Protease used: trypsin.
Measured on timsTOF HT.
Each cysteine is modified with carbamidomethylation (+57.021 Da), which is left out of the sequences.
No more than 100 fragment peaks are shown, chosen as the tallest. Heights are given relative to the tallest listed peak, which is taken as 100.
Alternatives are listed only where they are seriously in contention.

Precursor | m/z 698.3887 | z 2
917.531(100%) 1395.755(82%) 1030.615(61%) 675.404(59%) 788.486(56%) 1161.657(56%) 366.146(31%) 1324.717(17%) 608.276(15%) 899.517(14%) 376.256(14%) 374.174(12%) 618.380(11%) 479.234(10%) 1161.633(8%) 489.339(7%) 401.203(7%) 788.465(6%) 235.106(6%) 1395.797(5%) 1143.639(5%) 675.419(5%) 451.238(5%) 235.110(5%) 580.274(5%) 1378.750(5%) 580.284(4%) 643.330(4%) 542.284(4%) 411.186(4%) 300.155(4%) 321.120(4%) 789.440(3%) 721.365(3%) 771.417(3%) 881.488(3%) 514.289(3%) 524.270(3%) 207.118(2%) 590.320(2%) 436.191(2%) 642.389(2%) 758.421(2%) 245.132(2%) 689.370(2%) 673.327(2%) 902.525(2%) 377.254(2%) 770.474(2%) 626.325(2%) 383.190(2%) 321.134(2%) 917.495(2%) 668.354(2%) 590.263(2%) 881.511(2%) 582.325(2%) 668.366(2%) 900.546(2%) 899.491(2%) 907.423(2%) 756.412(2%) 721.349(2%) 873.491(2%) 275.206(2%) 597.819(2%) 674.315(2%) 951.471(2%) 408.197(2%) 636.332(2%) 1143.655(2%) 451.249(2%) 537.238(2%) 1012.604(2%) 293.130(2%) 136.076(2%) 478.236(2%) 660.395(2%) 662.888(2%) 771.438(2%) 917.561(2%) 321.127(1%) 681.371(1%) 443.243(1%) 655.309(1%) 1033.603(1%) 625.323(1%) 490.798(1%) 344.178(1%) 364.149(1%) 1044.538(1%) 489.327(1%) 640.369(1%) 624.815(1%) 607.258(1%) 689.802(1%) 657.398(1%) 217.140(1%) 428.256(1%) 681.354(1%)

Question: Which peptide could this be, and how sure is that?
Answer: AYMIEIGEITKK
Posterior probability: 99%

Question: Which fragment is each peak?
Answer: {"275.206": "y2", "376.256": "y3", "489.339": "y4", "618.380": "y5", "675.404": "y6", "788.486": "y7", "917.531": "y8", "1030.615": "y9", "1161.657": "y10", "1324.717": "y11", "235.106": "b2", "366.146": "b3", "479.234": "b4", "608.276": "b5", "721.365": "b6", "907.423": "b8", "625.323": "b11++", "657.398": "y6-H2O", "770.474": "y7-H2O", "899.517": "y8-H2O", "1012.604": "y9-H2O", "1143.639": "y10-H2O", "590.263": "b5-H2O", "451.238": "a4", "580.284": "a5", "689.370": "prec-H2O++", "1395.755": "prec", "245.132": "internal MI", "300.155": "internal EIG", "374.174": "internal MIE", "401.203": "internal GEIT", "408.197": "internal YMI", "537.238": "internal YMIE", "136.076": "Imm-Y"}